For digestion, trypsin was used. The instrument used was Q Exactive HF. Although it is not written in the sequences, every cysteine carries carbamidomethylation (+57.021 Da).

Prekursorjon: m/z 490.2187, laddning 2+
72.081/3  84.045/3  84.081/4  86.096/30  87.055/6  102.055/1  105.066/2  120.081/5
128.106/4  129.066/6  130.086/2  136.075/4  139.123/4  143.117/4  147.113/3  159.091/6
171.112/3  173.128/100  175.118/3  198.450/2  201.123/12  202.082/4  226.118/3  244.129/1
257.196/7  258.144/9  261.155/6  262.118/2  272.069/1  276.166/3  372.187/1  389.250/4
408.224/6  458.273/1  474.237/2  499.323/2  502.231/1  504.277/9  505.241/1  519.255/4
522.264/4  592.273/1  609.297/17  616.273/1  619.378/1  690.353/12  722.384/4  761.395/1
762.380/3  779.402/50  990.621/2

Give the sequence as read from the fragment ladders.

The precursor, m/z 490.2187 with charge state 2+, has neutral mass 978.423 Da.

y series read C-terminus first; origin at water plus a proton (19.018):
y1 175.118: +156.100 = R
y2 276.166: +101.048 = T
y3 389.250: +113.084 = L/I
y4 504.277: +115.027 = D
y5 690.353: +186.076 = W
Final y -> MH+: 289.08 = perhaps C(+57.02) + E (order unknown)

So far the sequence reads [289.08 Da]WDLTR, with masses in place of the unread parts. L = Leu or Ile.

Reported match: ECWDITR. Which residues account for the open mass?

289.08 Da is EC[Carbamidomethyl], whose residues add up to 289.073.
The whole peptide comes to 978.423 Da, against 978.423 measured.

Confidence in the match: firm
Peak assignments: 175.118 y1; 276.166 y2; 389.250 y3; 504.277 y4; 690.353 y5; 244.129 y4-NH3²⁺; 272.069 b2-H2O; 102.055 a1; 84.045 Imm-E-H2O; 86.096 Imm-L/I; 159.091 Imm-W
Probably co-isolated: SIGLSNFNK (2+), giving 147.113 y1; 201.123 b2; 258.144 b3; 261.155 y2; 408.224 y3; 522.264 y4; 609.297 y5; 722.384 y6; 779.402 y7